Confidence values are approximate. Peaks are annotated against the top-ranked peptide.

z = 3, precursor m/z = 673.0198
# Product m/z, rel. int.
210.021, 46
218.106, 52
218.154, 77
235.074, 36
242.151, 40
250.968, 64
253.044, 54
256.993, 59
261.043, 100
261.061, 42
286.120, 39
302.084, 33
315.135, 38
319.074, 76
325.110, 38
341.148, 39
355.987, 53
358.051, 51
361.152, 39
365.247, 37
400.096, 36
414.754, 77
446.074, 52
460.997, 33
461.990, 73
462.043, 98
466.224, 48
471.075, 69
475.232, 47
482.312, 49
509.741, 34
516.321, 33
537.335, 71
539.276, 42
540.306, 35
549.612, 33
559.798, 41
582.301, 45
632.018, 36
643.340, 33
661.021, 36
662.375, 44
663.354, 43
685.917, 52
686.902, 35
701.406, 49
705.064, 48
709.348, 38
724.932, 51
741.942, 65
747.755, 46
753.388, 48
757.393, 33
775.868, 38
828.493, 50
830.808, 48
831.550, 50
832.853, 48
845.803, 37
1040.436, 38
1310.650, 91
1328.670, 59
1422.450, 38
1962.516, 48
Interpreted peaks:
- 516.32: y(4)
- 315.14: b(3) +AEN
Best candidate: AENFIC[+57.0215]EVNIPTIELVR (0.60)
Observed mass: 2016.038 Da

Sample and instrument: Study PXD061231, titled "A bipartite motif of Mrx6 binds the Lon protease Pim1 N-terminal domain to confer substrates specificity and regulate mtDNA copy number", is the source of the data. The sample comes from Saccharomyces cerevisiae. Experimental condition: material: mitochondria. Proteolysis was carried out with trypsin. MS/MS acquired on impact II. The peak lists were processed by MaxQuant, which moves fragments of known charge to their 1+ m/z.